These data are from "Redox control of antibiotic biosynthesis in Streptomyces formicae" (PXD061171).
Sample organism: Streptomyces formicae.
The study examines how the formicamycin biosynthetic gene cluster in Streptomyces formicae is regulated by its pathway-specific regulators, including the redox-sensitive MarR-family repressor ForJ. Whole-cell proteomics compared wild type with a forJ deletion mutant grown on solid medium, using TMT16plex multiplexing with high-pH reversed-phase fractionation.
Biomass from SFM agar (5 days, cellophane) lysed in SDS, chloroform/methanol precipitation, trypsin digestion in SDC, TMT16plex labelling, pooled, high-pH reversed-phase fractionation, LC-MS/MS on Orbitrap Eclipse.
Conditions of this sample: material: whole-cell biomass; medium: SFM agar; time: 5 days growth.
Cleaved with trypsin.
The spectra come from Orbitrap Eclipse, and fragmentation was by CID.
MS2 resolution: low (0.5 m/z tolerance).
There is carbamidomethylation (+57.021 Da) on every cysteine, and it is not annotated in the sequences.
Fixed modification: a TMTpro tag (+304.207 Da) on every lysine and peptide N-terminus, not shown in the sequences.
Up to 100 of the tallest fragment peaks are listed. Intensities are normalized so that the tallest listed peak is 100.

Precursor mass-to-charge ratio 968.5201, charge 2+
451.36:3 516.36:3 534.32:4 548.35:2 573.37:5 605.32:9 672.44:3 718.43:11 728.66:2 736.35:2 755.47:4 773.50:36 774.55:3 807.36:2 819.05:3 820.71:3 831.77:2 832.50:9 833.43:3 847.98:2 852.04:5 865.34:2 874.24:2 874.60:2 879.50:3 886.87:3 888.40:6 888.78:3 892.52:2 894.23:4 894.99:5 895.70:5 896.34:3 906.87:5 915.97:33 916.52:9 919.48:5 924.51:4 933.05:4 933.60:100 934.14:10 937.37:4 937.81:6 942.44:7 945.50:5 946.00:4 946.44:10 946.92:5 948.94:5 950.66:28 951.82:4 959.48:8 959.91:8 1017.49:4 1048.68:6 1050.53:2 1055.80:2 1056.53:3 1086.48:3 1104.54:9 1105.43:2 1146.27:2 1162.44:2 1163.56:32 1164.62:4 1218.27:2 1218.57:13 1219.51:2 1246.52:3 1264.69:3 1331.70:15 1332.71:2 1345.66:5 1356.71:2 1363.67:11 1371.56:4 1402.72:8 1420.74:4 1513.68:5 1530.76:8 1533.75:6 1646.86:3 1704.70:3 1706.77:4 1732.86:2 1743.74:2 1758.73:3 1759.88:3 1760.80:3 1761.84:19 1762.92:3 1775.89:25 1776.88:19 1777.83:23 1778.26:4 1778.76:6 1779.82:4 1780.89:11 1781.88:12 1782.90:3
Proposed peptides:
- TQALNSEDTVGLLDR, 99%
Modifications: only the fixed ones
Formula: C75[13C]7H139N21[15N]2O30
Mass error: +1.2 ppm
Share of listed intensity explained: 37%
Backbone bonds with an ion: 14 of 14
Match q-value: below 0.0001
Protein match: HigA protein (Antitoxin to HigB) (KY5_6158c, A0A291QI34)
Neutral mass: 1935.026 Da
Interpreted peaks:
573.37 y5
672.44 y6 +V
773.50 y7 +T
888.40 y8 +D
1017.49 y9 +E
1104.54 y10 +S
1218.57 y11 +N
1331.70 y12 +L
1402.72 y13 +A
1530.76 y14 +Q
534.32 b2 +TQ
605.32 b3 +A
718.43 b4 +L
832.50 b5 +N
919.48 b6 +S
1048.68 b7 +E
1163.56 b8 +D
1264.69 b9 +T
1363.67 b10 +V
1420.74 b11 +G
1533.75 b12 +L
1646.86 b13 +L
1761.84 b14 +D
755.47 y7-H2O
1086.48 y10-H2O
1513.68 y14-NH3
1246.52 b9-H2O
1345.66 b10-H2O
959.48 precursor-H2O++
774.55 y7 13C
833.43 b5 13C
1105.43 y10 13C
1164.62 b8 13C
1219.51 y11 13C
1332.71 y12 13C
1762.92 b14 13C